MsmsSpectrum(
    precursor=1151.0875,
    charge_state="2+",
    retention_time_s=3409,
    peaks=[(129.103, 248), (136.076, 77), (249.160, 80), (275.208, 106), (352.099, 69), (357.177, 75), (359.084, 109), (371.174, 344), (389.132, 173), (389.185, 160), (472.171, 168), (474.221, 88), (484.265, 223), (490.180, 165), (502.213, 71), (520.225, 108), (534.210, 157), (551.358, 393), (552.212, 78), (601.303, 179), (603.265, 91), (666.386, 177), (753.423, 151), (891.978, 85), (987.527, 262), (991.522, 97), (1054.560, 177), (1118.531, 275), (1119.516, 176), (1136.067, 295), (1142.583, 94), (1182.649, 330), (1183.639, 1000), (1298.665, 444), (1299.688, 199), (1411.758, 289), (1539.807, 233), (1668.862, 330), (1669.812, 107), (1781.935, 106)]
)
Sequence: MGMSIIEQLDPVSFSN(deam)YLKK, 99%
Modified residues: deamidation on N16
Elemental formula: C103H165N23O32S2
Monoisotopic mass: 2300.1432 Da
Matched intensity: 61%
Organism: Homo sapiens
Fragment assignments: 275.208 -> y2 +KK, 551.358 -> y4 +YL, 666.386 -> y5 +N(deam), 753.423 -> y6 +S, 987.527 -> y8 +SF, 1183.639 -> y10 +PV, 1298.665 -> y11 +D, 1411.758 -> y12 +L, 1539.807 -> y13 +Q, 1668.862 -> y14 +E, 1781.935 -> y15 +I, 991.522 -> y17^2 +SI, 520.225 -> b5, 1118.531 -> b10, 129.103 -> y1-H2O, 389.132 -> b4-H2O, 502.213 -> b5-H2O, 1142.583 -> prec-NH3^2, 357.177 -> internal QLD, 389.185 -> internal GMSI, 136.076 -> immonium Y

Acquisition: The sample was taken from Homo sapiens. Digestion enzyme: trypsin. Fragmentation = HCD.